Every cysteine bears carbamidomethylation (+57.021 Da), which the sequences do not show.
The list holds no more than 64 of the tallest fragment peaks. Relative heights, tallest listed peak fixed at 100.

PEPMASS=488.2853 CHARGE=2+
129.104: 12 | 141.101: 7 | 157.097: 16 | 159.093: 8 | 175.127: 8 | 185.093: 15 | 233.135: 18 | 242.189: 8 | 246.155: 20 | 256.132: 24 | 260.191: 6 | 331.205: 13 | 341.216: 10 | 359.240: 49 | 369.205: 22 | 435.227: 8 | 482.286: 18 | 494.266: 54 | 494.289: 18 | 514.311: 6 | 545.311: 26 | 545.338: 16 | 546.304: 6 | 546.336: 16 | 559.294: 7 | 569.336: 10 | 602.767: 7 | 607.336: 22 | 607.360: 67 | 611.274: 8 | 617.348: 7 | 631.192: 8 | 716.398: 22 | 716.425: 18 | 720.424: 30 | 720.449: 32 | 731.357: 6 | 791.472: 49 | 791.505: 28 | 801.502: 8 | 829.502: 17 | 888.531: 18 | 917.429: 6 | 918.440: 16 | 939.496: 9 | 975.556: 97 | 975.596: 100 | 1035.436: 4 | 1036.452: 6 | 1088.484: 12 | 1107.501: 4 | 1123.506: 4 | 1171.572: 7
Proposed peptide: SPALLYVGR, probability 0.99
Theoretical neutral mass: 974.5549 Da
Precursor error: +1.2 ppm
Share of listed intensity explained: 28%
Cleavages seen: 6 of 8
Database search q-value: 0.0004
Residues whose order the peaks leave open: V7-R9
Annotation:
157.097  a2+
185.093  b2+
256.132  b3+
331.205  y3+
494.266  y4+
607.360  y5+
720.449  y6+
791.472  y7+
888.531  y8+

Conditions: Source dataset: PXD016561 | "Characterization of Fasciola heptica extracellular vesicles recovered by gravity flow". The sample derives from Fasciola hepatica. Sample details: material: extracellular vesicles from excretory-secretory products; time: adult stage, 5 h culture; extract: gravity flow dialysis isolation. Proteins were subjected to digestion with trypsin.